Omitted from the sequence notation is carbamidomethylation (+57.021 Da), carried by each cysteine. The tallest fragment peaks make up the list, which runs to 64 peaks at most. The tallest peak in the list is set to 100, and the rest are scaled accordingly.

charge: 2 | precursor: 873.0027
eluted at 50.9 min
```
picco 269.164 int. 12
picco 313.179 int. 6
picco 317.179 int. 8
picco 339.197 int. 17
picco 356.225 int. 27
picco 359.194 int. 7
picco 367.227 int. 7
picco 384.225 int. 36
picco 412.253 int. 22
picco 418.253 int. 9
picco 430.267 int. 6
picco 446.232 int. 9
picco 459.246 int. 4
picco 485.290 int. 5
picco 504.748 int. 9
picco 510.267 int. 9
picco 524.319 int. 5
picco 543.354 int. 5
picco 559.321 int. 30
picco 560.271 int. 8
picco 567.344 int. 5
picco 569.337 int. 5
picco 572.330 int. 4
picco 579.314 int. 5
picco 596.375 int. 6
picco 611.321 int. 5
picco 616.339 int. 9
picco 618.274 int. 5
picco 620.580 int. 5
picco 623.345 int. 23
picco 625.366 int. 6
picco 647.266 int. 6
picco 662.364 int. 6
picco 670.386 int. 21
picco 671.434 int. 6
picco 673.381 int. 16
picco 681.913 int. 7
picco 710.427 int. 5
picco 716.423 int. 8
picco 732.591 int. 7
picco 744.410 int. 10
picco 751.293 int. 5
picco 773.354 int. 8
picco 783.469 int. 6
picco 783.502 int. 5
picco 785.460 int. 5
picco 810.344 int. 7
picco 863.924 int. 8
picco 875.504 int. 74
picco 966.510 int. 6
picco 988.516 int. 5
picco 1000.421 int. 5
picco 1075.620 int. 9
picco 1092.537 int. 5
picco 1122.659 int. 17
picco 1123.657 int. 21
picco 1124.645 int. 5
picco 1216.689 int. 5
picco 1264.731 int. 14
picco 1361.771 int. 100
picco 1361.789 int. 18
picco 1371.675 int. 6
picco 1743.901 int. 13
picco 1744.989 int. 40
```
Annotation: 670.386 y6; 783.469 y7 +I; 1122.659 y10 +PLE; 1264.731 y12 +AA; 1361.771 y13 +P; 384.225 b5; 623.345 b8 +PAA; 1075.620 b12; 1744.989 precursor; 579.314 int PAAPLE; 1123.657 y10 M+1
Top candidate: AAAGLPAAPLEIPLTPSR [0.70]

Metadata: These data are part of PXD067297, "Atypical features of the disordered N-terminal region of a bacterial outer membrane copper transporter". Sample species: Caulobacter vibrioides NA1000. Sample conditions: strain: NA1000; medium: PYE. Peptides were produced with trypsin as the protease. Acquisition instrument: timsTOF Pro.